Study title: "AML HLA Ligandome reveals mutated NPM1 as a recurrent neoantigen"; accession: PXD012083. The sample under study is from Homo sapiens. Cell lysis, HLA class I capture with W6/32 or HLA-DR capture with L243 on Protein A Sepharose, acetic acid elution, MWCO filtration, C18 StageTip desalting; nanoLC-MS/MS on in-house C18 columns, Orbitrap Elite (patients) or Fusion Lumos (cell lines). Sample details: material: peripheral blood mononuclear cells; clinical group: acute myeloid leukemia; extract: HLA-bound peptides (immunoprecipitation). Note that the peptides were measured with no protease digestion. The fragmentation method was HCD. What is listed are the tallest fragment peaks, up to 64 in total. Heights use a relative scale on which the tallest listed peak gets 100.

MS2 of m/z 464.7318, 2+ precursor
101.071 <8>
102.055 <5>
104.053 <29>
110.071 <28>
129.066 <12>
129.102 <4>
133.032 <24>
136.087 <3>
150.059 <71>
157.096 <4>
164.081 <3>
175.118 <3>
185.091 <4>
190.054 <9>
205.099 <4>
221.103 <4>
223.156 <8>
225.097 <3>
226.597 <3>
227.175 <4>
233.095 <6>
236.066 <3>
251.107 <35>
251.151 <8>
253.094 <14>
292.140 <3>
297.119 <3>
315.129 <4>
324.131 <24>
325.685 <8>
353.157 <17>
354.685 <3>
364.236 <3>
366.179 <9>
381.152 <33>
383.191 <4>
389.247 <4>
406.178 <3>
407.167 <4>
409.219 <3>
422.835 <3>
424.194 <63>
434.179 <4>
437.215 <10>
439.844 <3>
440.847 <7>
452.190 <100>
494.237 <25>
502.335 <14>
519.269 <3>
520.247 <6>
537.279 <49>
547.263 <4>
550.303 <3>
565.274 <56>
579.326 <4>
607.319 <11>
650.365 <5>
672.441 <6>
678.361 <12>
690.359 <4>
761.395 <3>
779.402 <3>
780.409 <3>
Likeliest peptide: AGADHIITM
Probability: 55%
Alternative assignments: GHEQILTM (45%)
More than one peptide fits the precursor and some of the fragments.
Observed mass: 927.449 Da
Fragment ions (top candidate): y1 at 150.06 | y2 at 251.11 | b2 at 129.07 | b4 at 315.13 | b5 at 452.19 | b5 2+ at 226.60 | b6 at 565.27 | b7 at 678.36 | b8 at 779.40 | y2-H2O at 233.10 | b4-H2O at 297.12 | b5-H2O at 434.18 | b6-H2O at 547.26 | b8-H2O at 761.40 | a2 at 101.07 | a5 at 424.19 | a6 at 537.28 | a7 at 650.37 | internal-HI-CO at 223.16 | internal-DH-CO at 225.10 | internal-II at 227.18 | internal-HI at 251.15 | internal-DH at 253.09 | internal-ADH at 324.13 | internal-HII at 364.24 | internal-DHI at 366.18 | internal-GADH at 381.15 | internal-ADHI at 437.22 | imm M at 104.05 | imm H at 110.07 | b8 isotope at 780.41